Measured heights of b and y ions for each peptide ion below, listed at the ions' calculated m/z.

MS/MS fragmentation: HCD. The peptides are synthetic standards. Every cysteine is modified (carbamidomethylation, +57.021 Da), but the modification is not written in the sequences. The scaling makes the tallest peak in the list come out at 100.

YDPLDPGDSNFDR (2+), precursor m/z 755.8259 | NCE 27
616.781 = 100 "y11 2+"; 907.390 = 99 "y8"; 1022.417 = 25 "y9"; 604.261 = 13 "b5"; 638.289 = 8 "y5"; 1232.554 = 8 "y11";
511.712 = 7 "y9 2+"; 279.098 = 6 "b2"; 376.150 = 6 "b3"; 454.199 = 6 "y8 2+"; 1135.501 = 4 "y10"; 175.119 = 4 "y1";
810.338 = 4 "y7"; 489.234 = 3 "b4"; 674.294 = 3 "y12 2+"; 753.316 = 2 "y6"; 551.257 = 1 "y4"; 290.146 = 1 "y2";
437.214 = 1 "y3"; 701.314 = 1 "b6"; 1347.581 = 1 "y12"; 568.254 = 1 "y10 2+"; 758.336 = 1 "b7"; 873.362 = 1 "b8";
960.395 = 1 "b9"

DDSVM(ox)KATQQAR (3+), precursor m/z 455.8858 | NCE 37
674.358 = 100 "y6"; 603.321 = 66 "y5"; 231.061 = 42 "b2"; 802.453 = 39 "y7"; 502.273 = 34 "y4"; 374.215 = 28 "y3";
175.119 = 27 "y1"; 475.248 = 19 "y8 2+"; 246.156 = 16 "y2"; 401.730 = 15 "y7 2+"; 318.093 = 8 "b3"; 568.298 = 4 "y10 2+";
524.782 = 4 "y9 2+"; 949.488 = 4 "y8"; 417.162 = 2 "b4"; 763.329 = 1 "b7"; 346.650 = 1 "b6 2+"

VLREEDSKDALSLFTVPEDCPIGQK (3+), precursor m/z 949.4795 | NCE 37
1043.483 = 100 "y9"; 742.373 = 62 "b6"; 542.330 = 55 "y5"; 702.360 = 35 "y6"; 1072.527 = 34 "b9"; 536.767 = 29 "b9 2+";
332.193 = 23 "y3"; 829.405 = 23 "b7"; 1142.551 = 21 "y10"; 572.286 = 19 "b10 2+"; 1143.564 = 18 "b10"; 817.387 = 14 "y7";
1243.599 = 12 "y11"; 627.346 = 12 "b5"; 957.500 = 10 "b8"; 147.113 = 9 "y1"; 946.430 = 8 "y8"; 522.245 = 8 "y9 2+";
369.261 = 6 "b3"; 1256.648 = 5 "b11"; 213.160 = 5 "b2"; 445.277 = 5 "y4"; 672.344 = 5 "b12 2+"; 498.303 = 4 "b4";
1390.667 = 4 "y12"; 275.171 = 4 "y2"; 628.828 = 4 "b11 2+"; 802.420 = 4 "b14 2+"; 728.886 = 3 "b13 2+"

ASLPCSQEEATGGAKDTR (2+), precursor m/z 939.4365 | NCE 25
803.860 = 100 "y15 2+"; 276.167 = 24 "y2"; 860.402 = 18 "y16 2+"; 1602.706 = 10 "b16"; 1606.713 = 6 "y15"; 876.453 = 5 "y9";
1134.539 = 5 "y11"; 805.416 = 5 "y8"; 704.369 = 4 "y7"; 1005.496 = 4 "y10"; 1262.597 = 3 "y12"; 1349.629 = 3 "y13";
391.194 = 3 "y3"; 647.347 = 2 "y6"; 519.289 = 1 "y4"; 873.377 = 1 "b8"; 1509.660 = 1 "y14"; 903.918 = 1 "y17 2+";
1002.420 = 1 "b9"; 529.244 = 1 "b5"; 755.334 = 1 "y14 2+"; 590.326 = 1 "y5"; 175.119 = 1 "y1"

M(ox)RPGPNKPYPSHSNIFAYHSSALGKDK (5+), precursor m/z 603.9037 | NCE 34
805.441 = 100 "y8"; 669.314 = 80 "b6"; 458.218 = 80 "b4"; 653.662 = 65 "y18 3+"; 147.113 = 62 "y1"; 304.144 = 62 "b2";
262.140 = 57 "y2"; 447.256 = 51 "y4"; 979.990 = 51 "y18 2+"; 662.338 = 47 "y12 2+"; 718.409 = 46 "y7"; 471.754 = 46 "y9 2+";
527.253 = 44 "b14 3+"; 621.308 = 44 "b11 2+"; 621.311 = 44 "y17 3+"; 797.409 = 43 "b7"; 564.947 = 37 "b15 3+"; 819.418 = 36 "y15 2+";
740.367 = 34 "y20 3+"; 460.228 = 33 "b12 3+"; 942.500 = 33 "y9"; 790.375 = 32 "b14 2+"; 553.285 = 32 "y10 2+"; 631.377 = 31 "y6";
560.340 = 29 "y5"; 708.017 = 24 "y19 3+"; 592.301 = 24 "y16 3+"; 489.238 = 22 "b13 3+"; 955.970 = 22 "b17 2+"; 588.804 = 20 "y11 2+";
718.880 = 20 "y13 2+"; 775.902 = 17 "y14 2+"; 1105.564 = 15 "y10"; 613.970 = 14 "b16 3+"; 689.838 = 14 "b12 2+"; 1176.601 = 13 "y11";
555.271 = 13 "b5"; 1323.669 = 12 "y12"; 399.208 = 12 "b7 2+"; 846.917 = 12 "b15 2+"; 637.649 = 11 "b17 3+"; 529.266 = 11 "b9 2+";
447.734 = 9 "b8 2+"; 390.235 = 9 "y3"

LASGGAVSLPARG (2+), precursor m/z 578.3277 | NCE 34
600.346 = 100 "y6"; 971.527 = 58 "y11"; 400.230 = 54 "y4"; 699.415 = 50 "y7"; 185.128 = 41 "b2"; 884.495 = 26 "y10";
513.314 = 20 "y5"; 827.473 = 19 "y9"; 770.452 = 15 "y8"; 1042.564 = 12 "y12"; 272.160 = 6 "b3"; 386.203 = 5 "b5";
457.241 = 5 "b6"; 232.140 = 2 "y2"; 303.178 = 2 "y3"; 556.309 = 2 "b7"; 329.182 = 1 "b4"; 350.211 = 1 "y7 2+";
643.341 = 1 "b8"; 486.267 = 1 "y11 2+"; 521.786 = 1 "y12 2+"

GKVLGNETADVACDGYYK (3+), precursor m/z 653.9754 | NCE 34
876.356 = 100 "y7"; 805.319 = 63 "y6"; 985.495 = 58 "b10"; 530.261 = 41 "y4"; 310.176 = 39 "y2"; 645.288 = 37 "y5";
398.276 = 25 "b4"; 186.124 = 25 "b2"; 147.113 = 22 "y1"; 1090.451 = 20 "y9"; 975.424 = 16 "y8"; 698.383 = 14 "b7";
285.192 = 12 "b3"; 473.239 = 10 "y3"; 403.163 = 9 "y6 2+"; 799.431 = 7 "b8"; 1161.488 = 6 "y10"; 870.468 = 6 "b9";
1084.563 = 5 "b11"; 569.341 = 4 "b6"; 455.298 = 3 "b5"; 438.681 = 3 "y7 2+"; 400.219 = 3 "b8 2+"; 838.367 = 2 "y15 2+";
435.738 = 2 "b9 2+"; 488.216 = 2 "y8 2+"